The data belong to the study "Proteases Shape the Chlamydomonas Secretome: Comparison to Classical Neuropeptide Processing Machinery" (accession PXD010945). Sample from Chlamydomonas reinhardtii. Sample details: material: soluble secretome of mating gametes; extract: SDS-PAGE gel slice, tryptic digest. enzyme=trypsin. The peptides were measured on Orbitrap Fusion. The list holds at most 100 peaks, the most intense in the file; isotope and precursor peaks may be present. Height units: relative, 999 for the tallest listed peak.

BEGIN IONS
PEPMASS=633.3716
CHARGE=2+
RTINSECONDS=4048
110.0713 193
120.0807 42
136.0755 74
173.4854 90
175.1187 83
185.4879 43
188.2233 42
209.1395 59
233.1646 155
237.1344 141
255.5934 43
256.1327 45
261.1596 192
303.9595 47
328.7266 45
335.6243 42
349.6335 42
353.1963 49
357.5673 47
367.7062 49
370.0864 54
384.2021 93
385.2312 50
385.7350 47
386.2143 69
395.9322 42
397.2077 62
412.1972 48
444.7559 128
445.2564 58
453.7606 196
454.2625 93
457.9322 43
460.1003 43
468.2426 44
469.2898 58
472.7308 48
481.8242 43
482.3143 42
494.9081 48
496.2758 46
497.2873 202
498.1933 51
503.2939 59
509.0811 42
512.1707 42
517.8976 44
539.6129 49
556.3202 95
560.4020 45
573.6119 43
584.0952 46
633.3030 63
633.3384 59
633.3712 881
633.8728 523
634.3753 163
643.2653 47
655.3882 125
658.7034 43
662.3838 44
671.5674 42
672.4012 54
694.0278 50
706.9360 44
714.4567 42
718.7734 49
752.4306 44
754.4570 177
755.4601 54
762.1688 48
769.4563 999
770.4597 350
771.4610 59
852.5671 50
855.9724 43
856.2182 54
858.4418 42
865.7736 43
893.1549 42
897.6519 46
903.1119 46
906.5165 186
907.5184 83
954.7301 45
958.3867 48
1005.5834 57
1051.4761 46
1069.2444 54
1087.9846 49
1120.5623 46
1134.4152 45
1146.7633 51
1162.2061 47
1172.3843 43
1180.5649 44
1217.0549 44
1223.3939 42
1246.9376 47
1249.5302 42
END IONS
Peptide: IFVHPVAEVVR
Estimated probability: 0.99
Could also be: none close
PTMs: none
Monoisotopic mass: 1264.7292 Da
Share of listed intensity explained: 58%
Cleavages seen: 5 of 10
Order not shown by the fragments: I1-F2, V6-V10
Fragment ions:
ion	m/z
y1	175.12
y6	672.40
y7	769.46
y7++	385.23
y8	906.52
y8++	453.76
y9	1005.58
y9++	503.29
b2	261.16
b4	497.29
y7-NH3	752.43
y8-H2O++	444.76
a2	233.16
a4	469.29
p++	633.37
int(FVH)	384.20
int(PVAE)	397.21
int(PVAEV)	496.28
Imm-H	110.07
Imm-F	120.08
y7++ isotope	385.74
y8-H2O++ isotope	445.26
y8++ isotope	454.26
p++ isotope	633.87
p++ 2nd isotope	634.38
y7 isotope	770.46
y7 2nd isotope	771.46
y8 isotope	907.52